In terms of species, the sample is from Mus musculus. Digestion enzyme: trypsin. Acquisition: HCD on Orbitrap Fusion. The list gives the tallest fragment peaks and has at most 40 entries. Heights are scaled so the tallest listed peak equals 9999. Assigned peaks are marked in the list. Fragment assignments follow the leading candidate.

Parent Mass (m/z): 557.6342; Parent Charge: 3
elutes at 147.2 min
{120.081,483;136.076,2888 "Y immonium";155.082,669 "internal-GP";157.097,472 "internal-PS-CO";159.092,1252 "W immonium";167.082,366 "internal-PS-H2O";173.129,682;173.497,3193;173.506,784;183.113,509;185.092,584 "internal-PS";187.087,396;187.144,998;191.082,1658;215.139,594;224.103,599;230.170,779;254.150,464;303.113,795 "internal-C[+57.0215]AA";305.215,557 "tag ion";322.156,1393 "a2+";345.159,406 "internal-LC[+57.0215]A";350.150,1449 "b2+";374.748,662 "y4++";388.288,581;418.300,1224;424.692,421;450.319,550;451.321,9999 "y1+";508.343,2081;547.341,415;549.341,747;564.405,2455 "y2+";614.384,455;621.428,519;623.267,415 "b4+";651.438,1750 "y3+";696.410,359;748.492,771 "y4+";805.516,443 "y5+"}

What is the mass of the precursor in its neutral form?
1669.881 Da, which is the difference m/z − 1.00728 multiplied by 3.

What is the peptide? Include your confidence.
YWLC[+57.0215]AATGPSIK[+304.2071]
Probability correct: 0.99

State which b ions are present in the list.
b2 and b4.

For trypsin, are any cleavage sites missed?
None.

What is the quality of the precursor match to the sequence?
Calculated m/z 557.6347 implies an error of -0.9 ppm.